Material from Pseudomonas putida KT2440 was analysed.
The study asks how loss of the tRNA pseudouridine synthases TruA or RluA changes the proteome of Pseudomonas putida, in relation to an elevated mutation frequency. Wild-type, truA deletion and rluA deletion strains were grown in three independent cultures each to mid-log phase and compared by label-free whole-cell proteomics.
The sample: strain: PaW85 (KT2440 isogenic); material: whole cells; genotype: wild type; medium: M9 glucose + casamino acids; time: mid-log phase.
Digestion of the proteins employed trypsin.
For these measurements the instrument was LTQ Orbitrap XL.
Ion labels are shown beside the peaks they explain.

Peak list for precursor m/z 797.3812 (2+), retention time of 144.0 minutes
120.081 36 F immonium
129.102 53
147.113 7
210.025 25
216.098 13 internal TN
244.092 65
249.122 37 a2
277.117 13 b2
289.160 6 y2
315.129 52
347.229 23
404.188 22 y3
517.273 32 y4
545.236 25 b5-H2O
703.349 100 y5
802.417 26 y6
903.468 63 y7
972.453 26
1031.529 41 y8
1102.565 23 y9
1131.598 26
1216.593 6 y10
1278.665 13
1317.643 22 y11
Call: EFTNAQTVWLDRN (fairly high)
Mods: none
Molecular formula: C70H104N20O23
Calculated mass: 1592.7583 Da
Share of listed intensity explained: 62%
Backbone bonds with an ion: 10 of 12
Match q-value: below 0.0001
Source protein: NAD+-dependent succinate semialdehyde dehydrogenase (sad-II, Q88I50)
Location: 449-461
Precursor neutral mass: 1592.748 Da
Order not shown by the fragments: E1-F2, R12-N13